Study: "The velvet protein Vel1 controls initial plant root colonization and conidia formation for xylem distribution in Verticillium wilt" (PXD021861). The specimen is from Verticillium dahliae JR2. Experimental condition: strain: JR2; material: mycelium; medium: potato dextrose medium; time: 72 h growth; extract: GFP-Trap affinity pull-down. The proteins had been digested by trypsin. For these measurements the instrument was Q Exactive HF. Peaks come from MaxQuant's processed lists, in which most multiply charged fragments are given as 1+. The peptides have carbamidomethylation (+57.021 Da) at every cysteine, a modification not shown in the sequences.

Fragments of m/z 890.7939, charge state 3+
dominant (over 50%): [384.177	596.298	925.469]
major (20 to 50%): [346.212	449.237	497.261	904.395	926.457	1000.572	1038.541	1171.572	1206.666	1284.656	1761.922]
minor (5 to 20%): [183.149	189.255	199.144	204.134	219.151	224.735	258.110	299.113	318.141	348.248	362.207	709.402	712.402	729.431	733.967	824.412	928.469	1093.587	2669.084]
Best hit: VVFVGNIPYGLSEEQITDIFSSAGK
Chance of being right: 90%
Modifications: none | Monoisotopic mass: 2669.3588 Da | Precursor error: +0.4 ppm | Intensity explained: 45% | Bond coverage: 11 of 24 | Observed mass: 2669.360 Da | Stretches of unproven order: V4-I7, P8-Q15, S22-A23, G24-K25
What each peak is:
199.144,b2+
204.134,y2+
258.110,internal EQ
346.212,b3+
362.207,y4+
449.237,y5+
596.298,y6+
709.402,y7+
712.402,b7-NH3+
729.431,b7+
824.412,y8+
925.469,y9+
1038.541,y10+